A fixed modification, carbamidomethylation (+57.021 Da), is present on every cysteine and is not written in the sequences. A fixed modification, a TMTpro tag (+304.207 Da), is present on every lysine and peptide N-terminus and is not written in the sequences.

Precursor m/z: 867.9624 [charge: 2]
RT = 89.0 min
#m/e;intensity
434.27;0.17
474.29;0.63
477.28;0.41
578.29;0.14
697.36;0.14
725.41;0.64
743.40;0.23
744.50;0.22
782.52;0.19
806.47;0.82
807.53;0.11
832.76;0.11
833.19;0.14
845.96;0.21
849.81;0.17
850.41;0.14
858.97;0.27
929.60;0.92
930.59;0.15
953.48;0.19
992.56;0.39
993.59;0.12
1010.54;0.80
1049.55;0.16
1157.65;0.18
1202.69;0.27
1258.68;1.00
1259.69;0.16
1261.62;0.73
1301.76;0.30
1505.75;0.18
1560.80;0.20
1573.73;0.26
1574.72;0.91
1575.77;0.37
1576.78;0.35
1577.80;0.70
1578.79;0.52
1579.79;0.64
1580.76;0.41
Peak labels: 474.29 y3, 743.40 y6, 1010.54 y9, 1157.65 y10, 1258.68 y11, 477.28 b2, 578.29 b3, 725.41 b4, 992.56 b7, 1049.55 b8, 1261.62 b10, 1560.80 b12, 697.36 a4, 858.97 precursor-H2O++, 993.59 b7 isotope, 1259.69 y11 isotope
Likeliest peptide: GDTFPGLGPDWIR, high, 99%
Mods: only the fixed ones
Calculated mass: 1733.9062 Da
Precursor error: +2.4 ppm
Backbone bonds with an ion: 7 of 12
From protein: Aminotransferase (KY5_1773, A0A291Q4X3)
Protein's organism: Streptomyces formicae
Precursor neutral mass: 1733.910 Da

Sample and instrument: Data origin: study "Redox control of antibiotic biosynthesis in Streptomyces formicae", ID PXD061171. The sample was prepared from Streptomyces formicae. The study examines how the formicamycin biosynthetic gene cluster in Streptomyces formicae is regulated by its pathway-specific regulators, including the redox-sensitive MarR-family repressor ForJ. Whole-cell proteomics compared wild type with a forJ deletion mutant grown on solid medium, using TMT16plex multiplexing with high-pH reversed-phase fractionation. The sample: material: whole-cell biomass; medium: SFM agar; time: 5 days growth. Digest: trypsin. Acquired on Orbitrap Eclipse with CID. Expect fragment mass errors of up to 0.5 m/z.